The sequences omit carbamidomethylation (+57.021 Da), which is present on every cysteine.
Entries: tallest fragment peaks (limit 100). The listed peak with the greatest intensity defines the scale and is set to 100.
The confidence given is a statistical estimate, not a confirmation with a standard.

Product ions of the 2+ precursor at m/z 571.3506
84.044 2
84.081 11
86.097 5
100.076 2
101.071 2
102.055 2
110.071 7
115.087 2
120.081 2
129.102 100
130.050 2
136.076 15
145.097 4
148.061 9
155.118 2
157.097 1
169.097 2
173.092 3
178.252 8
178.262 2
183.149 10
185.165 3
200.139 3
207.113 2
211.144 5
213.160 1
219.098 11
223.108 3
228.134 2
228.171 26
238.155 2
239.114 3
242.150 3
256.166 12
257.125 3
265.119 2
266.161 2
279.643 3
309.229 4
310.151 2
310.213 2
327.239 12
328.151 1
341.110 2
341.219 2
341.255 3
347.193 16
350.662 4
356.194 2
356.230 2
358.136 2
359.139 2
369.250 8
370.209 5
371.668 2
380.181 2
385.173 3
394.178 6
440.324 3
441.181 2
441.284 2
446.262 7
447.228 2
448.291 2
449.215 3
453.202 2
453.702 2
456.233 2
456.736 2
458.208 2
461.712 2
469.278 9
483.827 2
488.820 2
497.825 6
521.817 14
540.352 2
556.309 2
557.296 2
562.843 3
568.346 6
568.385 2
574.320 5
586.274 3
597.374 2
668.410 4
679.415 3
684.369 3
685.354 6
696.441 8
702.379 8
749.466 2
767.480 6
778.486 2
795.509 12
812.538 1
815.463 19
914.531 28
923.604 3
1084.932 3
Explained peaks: 84.044 imm E-H2O, 84.081 imm K-NH3, 86.097 imm L/I, 101.071 imm Q, 102.055 imm E, 130.050 y1-H2O, 148.061 y1, 185.165 int. VL-CO, 200.139 int. KA, 211.144 b2-NH3, 213.160 int. VL, 219.098 y2, 228.134 int. QV, 228.171 b2, 242.150 int. LQ, 257.125 int. QQ, 309.229 b3-H2O, 310.213 b3-NH3, 327.239 b3, 341.219 int. VLQ, 341.255 int. KVL, 347.193 y3, 356.194 int. QQV, 356.230 int. QVK, 370.209 int. LQQ, 440.324 b4, 446.262 y4, 469.278 int. VLQQ, 488.820 b9-H2O^2, 497.825 b9^2, 521.817 y9^2, 556.309 y5-H2O, 557.296 y5-NH3, 562.843 precursor-NH3^2, 568.385 b5, 574.320 y5, 679.415 b6-NH3, 684.369 y6-H2O, 685.354 y6-NH3, 696.441 b6, 702.379 y6, 778.486 b7-NH3, 795.509 b7, 815.463 y7, 914.531 y8, 923.604 b8
Candidates:
* VKVLQQVKAE (99%)
Modified residues: none
Chemical formula: C51H92N14O15
Calculated monoisotopic mass: 1140.6867 Da
Precursor error: -0.0 ppm
Bonds covered: 9 of 9
Source protein: Myosin-10 (MYH10, P35580)
Position in protein: 1240-1249
Observed mass: 1140.687 Da

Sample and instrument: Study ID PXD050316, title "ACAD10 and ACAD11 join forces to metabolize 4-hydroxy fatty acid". Source species: Homo sapiens. Sample details: material: cell lysate affinity pull-down; extract: anti-HA pull-down. The proteins had been digested by Glu-C. Instrument = Orbitrap Fusion Lumos; fragmentation = HCD.